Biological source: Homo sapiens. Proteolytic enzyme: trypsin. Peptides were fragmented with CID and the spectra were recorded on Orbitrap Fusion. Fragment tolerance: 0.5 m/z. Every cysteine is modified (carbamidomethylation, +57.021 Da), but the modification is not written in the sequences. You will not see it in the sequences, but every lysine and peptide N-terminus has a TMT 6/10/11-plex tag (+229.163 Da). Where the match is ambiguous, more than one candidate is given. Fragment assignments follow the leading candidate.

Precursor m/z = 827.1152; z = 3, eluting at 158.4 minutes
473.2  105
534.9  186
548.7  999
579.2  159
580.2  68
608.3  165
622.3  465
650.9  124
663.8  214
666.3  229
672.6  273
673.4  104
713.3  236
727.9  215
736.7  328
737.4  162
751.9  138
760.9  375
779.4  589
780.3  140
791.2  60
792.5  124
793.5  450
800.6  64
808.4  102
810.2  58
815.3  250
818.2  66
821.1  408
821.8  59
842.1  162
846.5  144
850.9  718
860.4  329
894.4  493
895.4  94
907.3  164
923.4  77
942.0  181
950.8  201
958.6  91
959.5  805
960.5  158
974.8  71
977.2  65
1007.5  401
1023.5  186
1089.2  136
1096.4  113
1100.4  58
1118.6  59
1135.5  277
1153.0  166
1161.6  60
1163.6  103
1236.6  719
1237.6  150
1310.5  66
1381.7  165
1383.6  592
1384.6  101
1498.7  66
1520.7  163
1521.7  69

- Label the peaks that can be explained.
  579.2,y4
666.3,y5 +S
779.4,y6 +L
894.4,y7 +D
1007.5,y8 +L
1135.5,y9 +Q
1236.6,y10 +T
1383.6,y11 +F
1520.7,y12 +H
760.9,y12^2
810.2,y13^2 +V
713.3,b4
860.4,b5 +F
959.5,b6 +V
1096.4,b7 +H
548.7,b7^2
622.3,b8^2 +F
672.6,b9^2 +T
736.7,b10^2 +Q
793.5,b11^2 +L
850.9,b12^2 +D
907.3,b13^2 +L
950.8,b14^2 +S
1089.2,b16^2 +YL
1153.0,b17^2 +Q
751.9,y12-18^2
663.8,b9-18^2
727.9,b10-18^2
842.1,b12-18^2
942.0,b14-18^2
1023.5,b15-18^2
821.1,p-18^3
580.2,y4+i
780.3,y6+i
895.4,y7+i
960.5,b6+i
1237.6,y10+i
1384.6,y11+i
1521.7,y12+i

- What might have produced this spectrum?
  LNQQFVHFTQLDLSYLQR (confidence 99%)